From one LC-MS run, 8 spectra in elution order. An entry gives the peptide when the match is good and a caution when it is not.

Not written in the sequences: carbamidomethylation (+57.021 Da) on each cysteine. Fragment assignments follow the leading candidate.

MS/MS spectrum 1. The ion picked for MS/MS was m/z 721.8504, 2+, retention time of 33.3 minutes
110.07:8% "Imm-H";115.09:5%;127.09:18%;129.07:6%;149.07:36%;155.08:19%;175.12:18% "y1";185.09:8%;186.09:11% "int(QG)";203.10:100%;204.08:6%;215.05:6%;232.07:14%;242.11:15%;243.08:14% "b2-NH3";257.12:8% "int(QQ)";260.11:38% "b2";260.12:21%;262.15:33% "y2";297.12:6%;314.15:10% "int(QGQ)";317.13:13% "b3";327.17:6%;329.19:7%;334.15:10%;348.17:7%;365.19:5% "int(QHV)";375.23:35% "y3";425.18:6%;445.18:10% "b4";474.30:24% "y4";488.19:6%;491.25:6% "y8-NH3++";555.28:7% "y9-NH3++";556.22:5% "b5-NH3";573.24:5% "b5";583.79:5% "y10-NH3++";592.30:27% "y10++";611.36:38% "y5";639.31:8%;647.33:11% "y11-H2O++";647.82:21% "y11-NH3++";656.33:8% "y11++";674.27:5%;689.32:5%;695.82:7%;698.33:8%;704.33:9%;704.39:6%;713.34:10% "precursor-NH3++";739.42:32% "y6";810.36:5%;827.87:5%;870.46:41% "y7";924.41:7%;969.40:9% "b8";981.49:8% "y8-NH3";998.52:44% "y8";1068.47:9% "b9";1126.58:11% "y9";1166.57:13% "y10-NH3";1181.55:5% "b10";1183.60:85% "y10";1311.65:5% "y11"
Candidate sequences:
- MQGQQMQHVISR (prob. 99%)
Matched intensity: 63%
Specificity: one end was not made by the enzyme

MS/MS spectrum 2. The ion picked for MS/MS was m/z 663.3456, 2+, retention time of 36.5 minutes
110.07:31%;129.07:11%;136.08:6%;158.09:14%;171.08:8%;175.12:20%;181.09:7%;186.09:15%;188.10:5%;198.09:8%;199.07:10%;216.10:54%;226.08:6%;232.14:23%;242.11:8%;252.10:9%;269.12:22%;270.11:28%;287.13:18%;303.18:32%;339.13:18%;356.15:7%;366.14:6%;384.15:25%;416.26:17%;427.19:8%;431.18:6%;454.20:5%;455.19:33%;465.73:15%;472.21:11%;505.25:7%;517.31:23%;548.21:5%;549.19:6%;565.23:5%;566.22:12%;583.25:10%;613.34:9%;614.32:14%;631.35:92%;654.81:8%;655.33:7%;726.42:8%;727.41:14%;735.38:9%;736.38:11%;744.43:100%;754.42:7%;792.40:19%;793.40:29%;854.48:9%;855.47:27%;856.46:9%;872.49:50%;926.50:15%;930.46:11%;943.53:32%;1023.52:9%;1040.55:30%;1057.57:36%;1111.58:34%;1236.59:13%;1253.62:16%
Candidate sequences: no reliable match

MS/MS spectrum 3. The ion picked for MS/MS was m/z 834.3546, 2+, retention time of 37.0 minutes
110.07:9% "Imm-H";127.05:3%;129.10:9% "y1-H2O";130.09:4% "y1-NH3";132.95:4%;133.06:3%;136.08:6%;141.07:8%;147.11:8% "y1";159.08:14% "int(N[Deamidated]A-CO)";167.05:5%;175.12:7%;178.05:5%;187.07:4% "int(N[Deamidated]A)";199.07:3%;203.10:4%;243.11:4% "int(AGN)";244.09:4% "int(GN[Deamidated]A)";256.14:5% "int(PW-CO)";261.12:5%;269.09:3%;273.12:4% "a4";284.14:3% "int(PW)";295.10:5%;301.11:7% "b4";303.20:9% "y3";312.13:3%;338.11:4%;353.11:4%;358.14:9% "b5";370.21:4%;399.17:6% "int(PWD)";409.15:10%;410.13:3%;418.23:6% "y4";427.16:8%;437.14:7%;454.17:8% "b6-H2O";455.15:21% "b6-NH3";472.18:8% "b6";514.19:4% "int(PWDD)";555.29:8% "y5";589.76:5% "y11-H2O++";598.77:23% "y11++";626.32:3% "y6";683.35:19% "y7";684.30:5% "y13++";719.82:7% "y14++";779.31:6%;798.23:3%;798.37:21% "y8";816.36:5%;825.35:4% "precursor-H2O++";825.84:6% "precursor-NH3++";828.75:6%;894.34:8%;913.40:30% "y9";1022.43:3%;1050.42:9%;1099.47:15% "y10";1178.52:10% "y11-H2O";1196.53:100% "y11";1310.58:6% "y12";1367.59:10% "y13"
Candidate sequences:
- GGN[Deamidated]AGNPWDDGAHDGVK (prob. 95%)
Matched intensity: 74%

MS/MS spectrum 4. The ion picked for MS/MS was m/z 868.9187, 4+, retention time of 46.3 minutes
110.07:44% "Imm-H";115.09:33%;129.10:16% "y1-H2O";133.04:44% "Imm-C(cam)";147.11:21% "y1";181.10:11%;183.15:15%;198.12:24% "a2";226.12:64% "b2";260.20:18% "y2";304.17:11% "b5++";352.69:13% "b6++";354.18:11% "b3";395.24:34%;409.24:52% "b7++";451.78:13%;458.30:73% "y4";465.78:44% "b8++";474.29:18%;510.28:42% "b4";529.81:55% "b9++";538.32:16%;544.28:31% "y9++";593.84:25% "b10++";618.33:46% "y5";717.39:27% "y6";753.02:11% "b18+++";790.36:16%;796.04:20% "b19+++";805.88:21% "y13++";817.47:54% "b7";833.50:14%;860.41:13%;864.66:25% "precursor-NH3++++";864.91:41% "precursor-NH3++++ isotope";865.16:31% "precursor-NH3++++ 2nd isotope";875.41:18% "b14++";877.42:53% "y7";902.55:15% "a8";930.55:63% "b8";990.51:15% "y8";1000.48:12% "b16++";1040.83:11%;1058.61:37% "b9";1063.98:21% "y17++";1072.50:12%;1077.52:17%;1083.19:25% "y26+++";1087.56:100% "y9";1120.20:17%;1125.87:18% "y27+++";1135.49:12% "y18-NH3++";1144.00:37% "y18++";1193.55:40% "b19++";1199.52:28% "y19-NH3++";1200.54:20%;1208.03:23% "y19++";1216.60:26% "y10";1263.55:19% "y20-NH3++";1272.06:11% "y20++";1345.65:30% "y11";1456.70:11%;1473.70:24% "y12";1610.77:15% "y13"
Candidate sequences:
- PQQRPPLLQQCCNELHQEEPLCVCPTLK (prob. 99%)
Matched intensity: 85%
Specificity: one end was not made by the enzyme

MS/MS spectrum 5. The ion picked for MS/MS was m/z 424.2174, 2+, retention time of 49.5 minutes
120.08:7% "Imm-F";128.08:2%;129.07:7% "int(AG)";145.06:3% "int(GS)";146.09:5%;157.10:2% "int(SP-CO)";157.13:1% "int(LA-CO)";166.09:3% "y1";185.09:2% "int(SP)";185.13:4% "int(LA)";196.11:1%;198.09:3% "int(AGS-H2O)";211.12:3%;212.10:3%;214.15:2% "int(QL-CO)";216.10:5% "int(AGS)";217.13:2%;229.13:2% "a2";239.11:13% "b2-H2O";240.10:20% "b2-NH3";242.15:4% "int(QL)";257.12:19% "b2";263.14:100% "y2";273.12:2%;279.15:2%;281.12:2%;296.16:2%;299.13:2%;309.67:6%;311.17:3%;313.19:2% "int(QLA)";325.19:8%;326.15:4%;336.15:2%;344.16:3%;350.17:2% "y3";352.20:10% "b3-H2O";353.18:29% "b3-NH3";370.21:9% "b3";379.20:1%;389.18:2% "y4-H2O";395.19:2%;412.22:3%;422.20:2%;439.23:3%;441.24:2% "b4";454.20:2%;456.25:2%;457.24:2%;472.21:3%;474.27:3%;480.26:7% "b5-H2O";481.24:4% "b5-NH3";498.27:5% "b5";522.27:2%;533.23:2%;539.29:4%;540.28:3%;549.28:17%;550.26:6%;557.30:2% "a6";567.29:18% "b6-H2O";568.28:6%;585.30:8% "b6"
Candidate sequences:
- QQLAGSPF (prob. 99%)
Matched intensity: 72%
Specificity: one end was not made by the enzyme

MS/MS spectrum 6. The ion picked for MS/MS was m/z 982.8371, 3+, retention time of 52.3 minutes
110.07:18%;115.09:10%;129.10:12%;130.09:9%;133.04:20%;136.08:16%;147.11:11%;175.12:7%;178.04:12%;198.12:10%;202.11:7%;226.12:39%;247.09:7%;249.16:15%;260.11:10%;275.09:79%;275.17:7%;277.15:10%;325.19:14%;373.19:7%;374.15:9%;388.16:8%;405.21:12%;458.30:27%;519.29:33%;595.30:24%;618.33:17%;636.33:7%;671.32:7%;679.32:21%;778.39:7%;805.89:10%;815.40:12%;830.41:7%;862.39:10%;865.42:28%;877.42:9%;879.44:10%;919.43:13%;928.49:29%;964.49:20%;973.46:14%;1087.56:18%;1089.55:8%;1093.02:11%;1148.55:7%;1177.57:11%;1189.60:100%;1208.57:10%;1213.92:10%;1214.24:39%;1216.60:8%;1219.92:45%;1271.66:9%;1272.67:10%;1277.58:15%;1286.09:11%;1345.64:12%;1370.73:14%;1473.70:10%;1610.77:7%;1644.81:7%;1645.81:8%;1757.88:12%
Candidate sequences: none found

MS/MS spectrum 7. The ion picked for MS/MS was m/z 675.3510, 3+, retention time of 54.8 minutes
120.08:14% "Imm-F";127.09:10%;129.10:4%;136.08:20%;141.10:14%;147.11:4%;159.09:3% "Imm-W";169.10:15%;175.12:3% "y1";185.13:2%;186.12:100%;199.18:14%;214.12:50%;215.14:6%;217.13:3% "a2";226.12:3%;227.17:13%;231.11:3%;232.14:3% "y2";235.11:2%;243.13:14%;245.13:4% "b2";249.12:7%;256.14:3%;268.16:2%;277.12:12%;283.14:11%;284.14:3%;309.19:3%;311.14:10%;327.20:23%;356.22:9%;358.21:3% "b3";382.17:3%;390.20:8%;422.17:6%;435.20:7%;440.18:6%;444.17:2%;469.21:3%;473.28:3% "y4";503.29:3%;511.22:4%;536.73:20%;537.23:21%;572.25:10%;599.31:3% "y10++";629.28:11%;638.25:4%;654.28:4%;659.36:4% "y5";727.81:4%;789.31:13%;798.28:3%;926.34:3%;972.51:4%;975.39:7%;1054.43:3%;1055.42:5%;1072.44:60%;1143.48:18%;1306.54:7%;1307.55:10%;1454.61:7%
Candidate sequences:
- PFLLAGNNPQGQQWLQGR (prob. 40%)
- PFLIAGNNPQGQQWLQGR (prob. 40%)
I/L variants: identical fragment masses.

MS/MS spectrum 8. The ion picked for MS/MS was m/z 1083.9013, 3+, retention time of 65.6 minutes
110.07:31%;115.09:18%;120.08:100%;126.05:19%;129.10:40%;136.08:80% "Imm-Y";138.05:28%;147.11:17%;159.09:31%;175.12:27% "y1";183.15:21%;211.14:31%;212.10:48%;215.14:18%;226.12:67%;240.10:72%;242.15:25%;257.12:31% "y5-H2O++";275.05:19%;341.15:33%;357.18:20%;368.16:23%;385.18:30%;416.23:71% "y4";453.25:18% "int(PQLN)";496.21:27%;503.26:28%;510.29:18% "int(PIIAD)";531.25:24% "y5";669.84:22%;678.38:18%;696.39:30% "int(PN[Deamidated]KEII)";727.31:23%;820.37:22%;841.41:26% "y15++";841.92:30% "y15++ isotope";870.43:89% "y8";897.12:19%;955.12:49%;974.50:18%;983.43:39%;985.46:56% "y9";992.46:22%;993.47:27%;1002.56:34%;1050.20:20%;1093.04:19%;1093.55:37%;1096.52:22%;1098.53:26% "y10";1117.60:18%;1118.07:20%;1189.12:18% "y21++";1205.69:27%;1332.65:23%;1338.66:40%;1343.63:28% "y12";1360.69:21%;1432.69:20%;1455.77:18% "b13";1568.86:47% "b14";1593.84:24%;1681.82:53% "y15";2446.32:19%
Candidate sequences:
- VTYPIIADPN[Deamidated]KEIIPQLNMIDPIEN[Deamidated]GPSR (prob. 80%)

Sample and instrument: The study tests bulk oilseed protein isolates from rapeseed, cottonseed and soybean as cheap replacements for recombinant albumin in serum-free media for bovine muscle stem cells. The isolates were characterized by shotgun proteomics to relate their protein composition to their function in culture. Experimental condition: organism: Brassica napus; material: rapeseed protein isolate; extract: alkaline extraction, acid precipitation, soluble at pH 7.2, ultrafiltration 3 kDa. Peptides were generated by digestion with trypsin. Mass spectrometer: Orbitrap Exploris 480. Fragmentation method: HCD.